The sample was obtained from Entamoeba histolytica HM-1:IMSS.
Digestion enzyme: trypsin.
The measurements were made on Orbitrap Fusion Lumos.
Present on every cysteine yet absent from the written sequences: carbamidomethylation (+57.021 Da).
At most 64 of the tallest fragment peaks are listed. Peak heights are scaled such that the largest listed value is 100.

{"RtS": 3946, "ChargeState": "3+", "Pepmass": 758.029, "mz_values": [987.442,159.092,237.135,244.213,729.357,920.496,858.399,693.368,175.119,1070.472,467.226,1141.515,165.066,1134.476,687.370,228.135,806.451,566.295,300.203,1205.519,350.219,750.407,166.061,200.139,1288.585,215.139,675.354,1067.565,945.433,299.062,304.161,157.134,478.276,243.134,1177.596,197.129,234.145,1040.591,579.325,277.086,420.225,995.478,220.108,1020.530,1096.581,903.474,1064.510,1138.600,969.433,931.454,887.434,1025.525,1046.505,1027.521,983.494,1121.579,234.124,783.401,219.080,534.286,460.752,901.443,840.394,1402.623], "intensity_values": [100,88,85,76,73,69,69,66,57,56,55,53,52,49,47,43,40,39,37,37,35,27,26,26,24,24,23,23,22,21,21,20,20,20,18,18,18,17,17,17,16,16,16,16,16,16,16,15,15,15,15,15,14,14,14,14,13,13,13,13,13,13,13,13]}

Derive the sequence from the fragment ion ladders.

Taking the precursor at m/z 758.029 with its charge of 3+, we get a neutral mass of 2271.065 Da.

y series, C-terminal residue first, counted from water plus a proton (19.018):
y1 175.119: +156.101 = R
y2 304.161: +129.042 = E
y3 467.226: +163.065 = Y
y4 566.295: +99.069 = V
y5 729.357: +163.062 = Y
y6 858.399: +129.042 = E
y7 987.442: +129.043 = E
y8 1134.476: +147.034 = M(+15.99)
y9 1205.519: +71.043 = A
What is left from the last y ion to MH+: 1066.55 = a stretch that the mass alone does not identify

Start at 1.007 (a proton) and follow the b series from the N-terminus:
b2 237.135: +236.128 = possibly H + V
b3 350.219: +113.084 = L/I
b? 478.276: +128.057 = possibly Q, or A + G
b? 579.325: +101.049 = T
b? 693.368: +114.043 = N
b? 806.451: +113.083 = L/I
b? 920.496: +114.045 = N
b? 1067.565: +147.069 = F
b? 1138.600: +71.035 = A

Reading, N- to C-terminus: <236.128>L<128.057>TNLNFAM(+15.99)EEYVYER (unresolved stretches are given as masses). Leu and Ile weigh the same, so both are written L.

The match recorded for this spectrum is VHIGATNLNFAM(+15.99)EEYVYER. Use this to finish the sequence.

236.128: VH, 236.127 by calculation
128.057: GA, 128.059 by calculation
Total: 2271.063 Da calculated, 2271.065 Da from the precursor.

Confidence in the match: near certain
Interpreted peaks: y1 (175.119) | internal NL-CO (200.139) | internal AM(+15.99) (219.080) | internal NL (228.135) | b2 (237.135) | internal M(+15.99)E (277.086) | y2 (304.161) | b3 (350.219) | b9++ (460.752) | y3 (467.226) | b5 (478.276) | b10++ (534.286) | y4 (566.295) | b6 (579.325) | b7-H2O (675.354) | b7 (693.368) | y5 (729.357) | b8 (806.451) | y6-H2O (840.394) | y6 (858.399) | b9-NH3 (903.474) | b9 (920.496) | y7-H2O (969.433) | y7 (987.442) | b10 (1067.565) | y8-CH4SO (1070.472) | b11-NH3 (1121.579) | y8 (1134.476) | b11 (1138.600) | y9-CH4SO (1141.515) | y9 (1205.519) | y10-CH4SO (1288.585) | y11-CH4SO (1402.623)